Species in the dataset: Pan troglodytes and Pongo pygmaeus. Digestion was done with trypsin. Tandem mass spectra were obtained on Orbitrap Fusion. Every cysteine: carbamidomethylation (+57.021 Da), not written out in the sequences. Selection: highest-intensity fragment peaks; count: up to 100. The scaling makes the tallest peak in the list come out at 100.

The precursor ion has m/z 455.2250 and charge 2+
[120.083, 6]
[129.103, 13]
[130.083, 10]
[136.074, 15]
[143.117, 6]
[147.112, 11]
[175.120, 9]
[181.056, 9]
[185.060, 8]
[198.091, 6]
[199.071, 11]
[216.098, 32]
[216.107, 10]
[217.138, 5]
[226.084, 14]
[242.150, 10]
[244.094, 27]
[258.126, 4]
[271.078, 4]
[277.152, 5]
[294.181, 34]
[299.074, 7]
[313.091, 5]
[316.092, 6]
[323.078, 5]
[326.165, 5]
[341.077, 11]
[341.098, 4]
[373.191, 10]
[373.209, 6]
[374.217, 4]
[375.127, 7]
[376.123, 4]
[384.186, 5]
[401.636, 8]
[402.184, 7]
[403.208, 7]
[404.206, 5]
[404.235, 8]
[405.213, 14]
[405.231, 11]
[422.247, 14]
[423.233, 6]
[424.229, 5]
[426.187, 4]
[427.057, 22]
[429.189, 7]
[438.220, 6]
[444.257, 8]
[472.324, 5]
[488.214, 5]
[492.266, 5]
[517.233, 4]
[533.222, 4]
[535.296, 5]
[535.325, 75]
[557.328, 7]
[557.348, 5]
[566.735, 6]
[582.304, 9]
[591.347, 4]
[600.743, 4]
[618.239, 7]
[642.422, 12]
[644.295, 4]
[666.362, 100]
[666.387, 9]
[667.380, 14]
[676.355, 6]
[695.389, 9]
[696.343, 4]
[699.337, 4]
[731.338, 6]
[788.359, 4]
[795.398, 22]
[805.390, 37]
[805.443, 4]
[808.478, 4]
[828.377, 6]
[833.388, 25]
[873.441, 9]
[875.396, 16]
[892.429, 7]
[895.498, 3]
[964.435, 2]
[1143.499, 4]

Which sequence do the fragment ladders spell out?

Precursor m/z = 455.2250, charge = 2+, neutral mass = 908.435 Da.

With water plus a proton (19.018) as the starting point, the y ladder from the C-terminus reads:
y1 147.112: +128.094 = K
y2 294.181: +147.069 = F
y3 422.247: +128.066 = Q
y4 535.325: +113.078 = L/I
y5 666.362: +131.037 = M
y6 795.398: +129.036 = E
Step from the last y ion to MH+: 114.04 = N

With a proton (1.007) as the starting point, the b ladder from the N-terminus reads:
b2 244.094: +243.087 = a gap (could be D + Q, or E + N, or G + W, in either order)
b3 375.127: +131.033 = M
b4 488.214: +113.087 = L/I
Delta (MH+ - H2O - last b): 403.22 = a gap (residues unknown)

Calculated mass 908.443 Da; matched peptide NEMLQFK. The masses do not tell L from I, so that choice is not read from the ladders.

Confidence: near certain, 99%
Interpreted peaks: Imm-F = 120.083 | y1-H2O = 129.103 | y1 = 147.112 | a2 = 216.098 | b2-H2O = 226.084 | b2 = 244.094 | y2-NH3 = 277.152 | y2 = 294.181 | MLQ internal = 373.191 | b3 = 375.127 | y3-NH3 = 405.213 | y3 = 422.247 | b4 = 488.214 | y4 = 535.325 | y5 = 666.362 | y6 = 795.398